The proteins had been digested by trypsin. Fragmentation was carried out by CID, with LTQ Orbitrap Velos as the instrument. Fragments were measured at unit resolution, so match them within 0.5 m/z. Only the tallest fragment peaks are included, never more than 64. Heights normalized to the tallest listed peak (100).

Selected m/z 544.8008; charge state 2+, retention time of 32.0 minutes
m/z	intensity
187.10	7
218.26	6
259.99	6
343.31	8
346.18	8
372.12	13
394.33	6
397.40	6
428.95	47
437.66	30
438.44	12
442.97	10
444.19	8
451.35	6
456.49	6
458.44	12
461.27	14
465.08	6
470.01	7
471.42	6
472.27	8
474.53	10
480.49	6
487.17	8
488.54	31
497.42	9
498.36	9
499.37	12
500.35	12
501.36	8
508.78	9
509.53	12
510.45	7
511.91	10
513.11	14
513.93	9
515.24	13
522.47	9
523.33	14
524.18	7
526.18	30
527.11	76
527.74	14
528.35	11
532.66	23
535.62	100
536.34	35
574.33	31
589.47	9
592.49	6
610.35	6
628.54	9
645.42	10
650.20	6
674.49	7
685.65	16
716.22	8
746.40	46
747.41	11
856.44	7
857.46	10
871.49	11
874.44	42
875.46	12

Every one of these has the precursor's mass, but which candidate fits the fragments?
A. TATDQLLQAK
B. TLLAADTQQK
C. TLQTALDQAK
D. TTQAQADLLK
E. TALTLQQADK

Result: C, TLQTALDQAK. How many b and y ions match? 4 for A, 3 for B, 13 for C, 4 for D and 5 for E.

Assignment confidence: very strong
Labelled peaks: 218.26 = y2, 346.18 = y3, 461.27 = y4, 574.33 = y5, 645.42 = y6, 746.40 = y7, 874.44 = y8, 437.66 = y8^2, 343.31 = b3, 515.24 = b5, 871.49 = b8, 856.44 = y8-H2O, 857.46 = y8-NH3, 610.35 = b6-H2O, 187.10 = a2, 535.62 = prec-H2O^2, 747.41 = y7 13C, 875.46 = y8 13C